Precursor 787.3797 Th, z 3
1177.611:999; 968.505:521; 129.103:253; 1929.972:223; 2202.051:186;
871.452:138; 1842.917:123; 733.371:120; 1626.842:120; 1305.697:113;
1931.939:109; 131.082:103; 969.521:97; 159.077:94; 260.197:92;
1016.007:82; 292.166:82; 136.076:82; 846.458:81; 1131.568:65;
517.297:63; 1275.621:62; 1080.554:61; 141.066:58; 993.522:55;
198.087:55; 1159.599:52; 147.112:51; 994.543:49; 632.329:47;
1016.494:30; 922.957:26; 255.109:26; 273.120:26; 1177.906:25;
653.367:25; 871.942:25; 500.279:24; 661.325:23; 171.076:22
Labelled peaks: y1-H2O at 129.10 | a2 at 131.08 | immonium Y at 136.08 | b2-H2O at 141.07 | y1 at 147.11 | b2 at 159.08 | b3-H2O at 198.09 | int. TGN-H2O at 255.11 | y2 at 260.20 | int. TGN at 273.12 | int. YK at 292.17 | y4-NH3 at 500.28 | y4 at 517.30 | y5 at 632.33 | y11²⁺ at 653.37 | int. PSFLTD at 661.33 | y6 at 733.37 | y7 at 846.46 | y15²⁺ at 871.45 | y8 at 993.52 | y18²⁺ at 1016.01 | y9 at 1080.55 | y10-H2O at 1159.60 | y10 at 1177.61 | y11 at 1305.70 | y14 at 1626.84 | y16 at 1842.92 | y17 at 1929.97 | y20 at 2202.05
Proposed peptides:
* GTGNTSTDGTYKPSFLTDQELK | 99%
Error: -0.3 ppm
Share of listed intensity explained: 77%
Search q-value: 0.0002
Neutral mass: 2359.117 Da

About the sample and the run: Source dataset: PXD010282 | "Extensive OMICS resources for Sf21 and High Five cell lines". Organisms in this study: Spodoptera frugiperda and Trichoplusia ni. Conditions of this sample: strain: High Five; material: cells; extract: tryptic peptides, high pH reversed-phase prefractionated; method: MaxQuant Andromeda peak list, HCD FTMS. Proteins were digested with trypsin. The peak lists were processed by MaxQuant, which moves fragments of known charge to their 1+ m/z.